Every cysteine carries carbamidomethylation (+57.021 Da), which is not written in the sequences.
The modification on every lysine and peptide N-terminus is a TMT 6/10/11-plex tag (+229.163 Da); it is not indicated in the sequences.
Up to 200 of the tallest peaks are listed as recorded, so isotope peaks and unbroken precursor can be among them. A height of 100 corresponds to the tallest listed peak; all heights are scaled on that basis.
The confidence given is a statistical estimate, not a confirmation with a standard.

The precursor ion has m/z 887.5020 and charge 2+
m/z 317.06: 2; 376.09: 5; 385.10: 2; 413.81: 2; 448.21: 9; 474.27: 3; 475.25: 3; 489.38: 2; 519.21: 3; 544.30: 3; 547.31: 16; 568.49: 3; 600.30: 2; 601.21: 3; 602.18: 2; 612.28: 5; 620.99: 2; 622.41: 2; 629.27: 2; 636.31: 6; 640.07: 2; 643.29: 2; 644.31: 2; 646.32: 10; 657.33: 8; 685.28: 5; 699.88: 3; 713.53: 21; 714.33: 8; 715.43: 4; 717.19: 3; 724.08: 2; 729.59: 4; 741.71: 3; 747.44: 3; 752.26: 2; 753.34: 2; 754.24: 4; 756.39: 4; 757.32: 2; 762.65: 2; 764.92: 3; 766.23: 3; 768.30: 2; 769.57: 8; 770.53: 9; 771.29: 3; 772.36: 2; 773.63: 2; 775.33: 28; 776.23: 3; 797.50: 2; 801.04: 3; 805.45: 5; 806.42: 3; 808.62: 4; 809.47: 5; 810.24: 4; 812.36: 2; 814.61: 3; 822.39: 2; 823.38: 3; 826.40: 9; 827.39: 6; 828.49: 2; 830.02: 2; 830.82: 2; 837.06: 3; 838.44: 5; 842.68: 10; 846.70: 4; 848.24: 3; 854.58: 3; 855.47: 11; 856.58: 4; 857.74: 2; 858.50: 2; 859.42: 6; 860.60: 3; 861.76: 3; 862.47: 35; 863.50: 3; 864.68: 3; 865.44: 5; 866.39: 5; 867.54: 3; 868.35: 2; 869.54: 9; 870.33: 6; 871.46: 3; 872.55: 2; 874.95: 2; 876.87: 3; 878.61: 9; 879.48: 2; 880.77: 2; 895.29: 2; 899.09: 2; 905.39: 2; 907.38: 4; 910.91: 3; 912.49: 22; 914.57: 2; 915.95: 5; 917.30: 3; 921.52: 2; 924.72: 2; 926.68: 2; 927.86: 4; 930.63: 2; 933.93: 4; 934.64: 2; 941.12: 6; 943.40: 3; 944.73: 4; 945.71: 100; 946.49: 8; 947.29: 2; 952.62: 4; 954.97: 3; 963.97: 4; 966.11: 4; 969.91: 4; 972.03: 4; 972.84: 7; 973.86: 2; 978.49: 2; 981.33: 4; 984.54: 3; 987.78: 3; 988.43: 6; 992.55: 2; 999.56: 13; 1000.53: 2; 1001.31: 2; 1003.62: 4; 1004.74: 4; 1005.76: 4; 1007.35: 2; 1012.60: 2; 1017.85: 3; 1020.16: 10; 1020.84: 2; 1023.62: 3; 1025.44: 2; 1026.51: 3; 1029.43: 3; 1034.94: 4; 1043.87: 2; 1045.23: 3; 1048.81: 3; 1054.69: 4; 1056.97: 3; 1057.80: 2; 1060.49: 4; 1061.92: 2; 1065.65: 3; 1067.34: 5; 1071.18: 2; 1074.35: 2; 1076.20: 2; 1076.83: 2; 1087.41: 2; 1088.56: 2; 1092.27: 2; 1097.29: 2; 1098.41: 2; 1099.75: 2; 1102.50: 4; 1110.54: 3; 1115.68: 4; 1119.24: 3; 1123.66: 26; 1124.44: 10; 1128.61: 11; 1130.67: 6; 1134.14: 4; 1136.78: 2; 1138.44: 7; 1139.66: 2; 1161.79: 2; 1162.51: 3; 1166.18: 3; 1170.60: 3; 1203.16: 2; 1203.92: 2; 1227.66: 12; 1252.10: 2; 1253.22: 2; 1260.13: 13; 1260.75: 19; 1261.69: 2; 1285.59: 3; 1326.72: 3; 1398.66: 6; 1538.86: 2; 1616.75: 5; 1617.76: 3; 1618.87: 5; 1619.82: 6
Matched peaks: 448.21 b2, 489.38 y2, 547.31 b3, 636.31 y3, 646.32 b4, 775.33 b5, 776.23 b5 isotope, 862.47 y5, 863.50 y5 isotope, 878.61 precursor-H2O 2+, 912.49 b6, 999.56 y6, 1000.53 y6 isotope, 1128.61 y7, 1227.66 y8, 1285.59 b9, 1326.72 y9, 1398.66 b10
Matches:
  SMVVEHPEFLK | 99%
Modifications: only the fixed ones
Formula: C76[13C]8H134N16[15N]2O21S
Monoisotopic mass: 1772.9901 Da
Mass error: -0.4 ppm
Matched intensity: 20%
Cleavages seen: 8 of 10
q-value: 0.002
Measured neutral mass: 1772.989 Da
Residues the ladder does not order: S1-M2, P7-E8

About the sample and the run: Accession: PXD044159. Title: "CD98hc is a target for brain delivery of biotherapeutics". The origin of the sample is Homo sapiens. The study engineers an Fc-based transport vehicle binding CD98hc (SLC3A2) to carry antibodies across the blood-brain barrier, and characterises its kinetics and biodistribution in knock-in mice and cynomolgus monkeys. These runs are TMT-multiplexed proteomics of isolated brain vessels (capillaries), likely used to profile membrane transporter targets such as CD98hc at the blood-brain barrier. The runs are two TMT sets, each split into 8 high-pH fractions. The digest was prepared with trypsin. Note that the data were acquired on Orbitrap Fusion with CID fragmentation. Low-resolution MS/MS; allow 0.5 m/z on fragment masses.